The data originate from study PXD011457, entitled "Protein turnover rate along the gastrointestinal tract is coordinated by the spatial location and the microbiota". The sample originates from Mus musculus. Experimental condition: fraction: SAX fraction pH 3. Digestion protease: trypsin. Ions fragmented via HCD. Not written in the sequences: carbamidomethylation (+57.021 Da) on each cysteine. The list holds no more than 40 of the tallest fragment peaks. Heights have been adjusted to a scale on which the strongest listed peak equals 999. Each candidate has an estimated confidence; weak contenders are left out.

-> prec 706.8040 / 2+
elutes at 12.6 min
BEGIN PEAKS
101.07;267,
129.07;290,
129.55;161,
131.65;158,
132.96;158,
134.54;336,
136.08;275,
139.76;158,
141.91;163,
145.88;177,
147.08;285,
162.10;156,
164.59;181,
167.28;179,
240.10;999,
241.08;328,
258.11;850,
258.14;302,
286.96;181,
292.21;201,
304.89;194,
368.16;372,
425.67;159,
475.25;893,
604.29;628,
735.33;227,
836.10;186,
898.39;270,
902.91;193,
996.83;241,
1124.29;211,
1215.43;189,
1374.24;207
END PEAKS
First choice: EQQEYMEAQEK
Probability: 99%
Formula: C58H89N15O24S
Error: +0.6 ppm
Matched intensity: 55%
Precursor neutral mass: 1411.593 Da
Annotated peaks: 475.25 = y4, 604.29 = y5, 735.33 = y6, 898.39 = y7, 258.11 = b2, 258.14 = y2-H2O, 240.10 = b2-H2O, 241.08 = b2-NH3, 368.16 = b3-H2O, 101.07 = imm. Q, 136.08 = imm. Y